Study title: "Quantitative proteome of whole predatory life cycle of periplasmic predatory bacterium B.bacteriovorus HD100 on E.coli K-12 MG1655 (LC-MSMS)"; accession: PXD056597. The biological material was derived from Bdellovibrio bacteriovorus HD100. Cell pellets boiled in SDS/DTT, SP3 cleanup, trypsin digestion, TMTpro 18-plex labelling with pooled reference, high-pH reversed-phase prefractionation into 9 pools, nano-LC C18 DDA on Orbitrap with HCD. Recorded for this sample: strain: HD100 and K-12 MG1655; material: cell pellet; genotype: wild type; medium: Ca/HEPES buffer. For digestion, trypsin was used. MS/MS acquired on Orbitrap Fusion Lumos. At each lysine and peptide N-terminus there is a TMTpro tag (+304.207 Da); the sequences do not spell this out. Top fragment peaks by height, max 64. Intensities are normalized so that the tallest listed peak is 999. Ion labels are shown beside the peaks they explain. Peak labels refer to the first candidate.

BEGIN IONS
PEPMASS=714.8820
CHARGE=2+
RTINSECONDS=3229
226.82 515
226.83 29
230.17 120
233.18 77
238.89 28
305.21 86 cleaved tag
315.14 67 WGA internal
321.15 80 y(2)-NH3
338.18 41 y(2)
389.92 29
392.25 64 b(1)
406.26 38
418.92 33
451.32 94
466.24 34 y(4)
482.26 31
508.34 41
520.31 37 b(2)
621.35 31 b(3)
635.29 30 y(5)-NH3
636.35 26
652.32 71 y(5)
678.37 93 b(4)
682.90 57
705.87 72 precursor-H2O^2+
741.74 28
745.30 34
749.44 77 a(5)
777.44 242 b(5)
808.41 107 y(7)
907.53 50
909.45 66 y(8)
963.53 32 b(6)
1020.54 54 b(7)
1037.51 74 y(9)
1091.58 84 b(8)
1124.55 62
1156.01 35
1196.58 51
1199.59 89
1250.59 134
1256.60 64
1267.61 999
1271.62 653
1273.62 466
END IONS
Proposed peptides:
#1 SQTGVWGAYR: 0.99
PTMs: only the fixed ones; Chemical formula: C58[13C]7H98N16[15N]2O18; Precursor error: +0.9 ppm; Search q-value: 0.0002; Species: Bdellovibrio bacteriovorus; Observed mass: 1427.749 Da